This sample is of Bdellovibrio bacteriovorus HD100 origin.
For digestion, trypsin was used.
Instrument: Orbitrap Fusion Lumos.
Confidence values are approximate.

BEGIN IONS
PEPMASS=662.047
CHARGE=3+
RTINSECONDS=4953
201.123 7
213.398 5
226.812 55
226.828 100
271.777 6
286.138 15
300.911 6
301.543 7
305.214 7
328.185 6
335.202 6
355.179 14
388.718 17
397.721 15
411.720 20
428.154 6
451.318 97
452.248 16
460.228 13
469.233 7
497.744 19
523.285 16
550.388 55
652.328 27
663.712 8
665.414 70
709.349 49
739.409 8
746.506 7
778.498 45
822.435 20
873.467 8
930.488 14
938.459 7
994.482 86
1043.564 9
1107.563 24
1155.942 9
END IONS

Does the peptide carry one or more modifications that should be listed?
Yes. On the peptide: a TMTpro tag on the N-terminus, oxidation on M1 and a TMTpro tag on K13.

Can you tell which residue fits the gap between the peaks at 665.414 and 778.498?
The interval measures 113.084 and matches leucine or isoleucine (L/I), residue mass 113.084.

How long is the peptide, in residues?
13 residues long.

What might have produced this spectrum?
* (tmtpro)-M(ox)AEGIDGLVLDVK(tmtpro) (0.99)

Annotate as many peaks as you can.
{"286.138": "GID internal", "305.214": "intact tag", "328.185": "VLD internal", "451.318": "y1", "452.248": "b1", "523.285": "b2", "550.388": "y2", "652.328": "b3", "665.414": "y3", "709.349": "b4", "778.498": "y4", "822.435": "b5", "873.467": "b6-CH4SO", "930.488": "b7-CH4SO", "994.482": "b7", "1043.564": "b8-CH4SO", "1107.563": "b8"}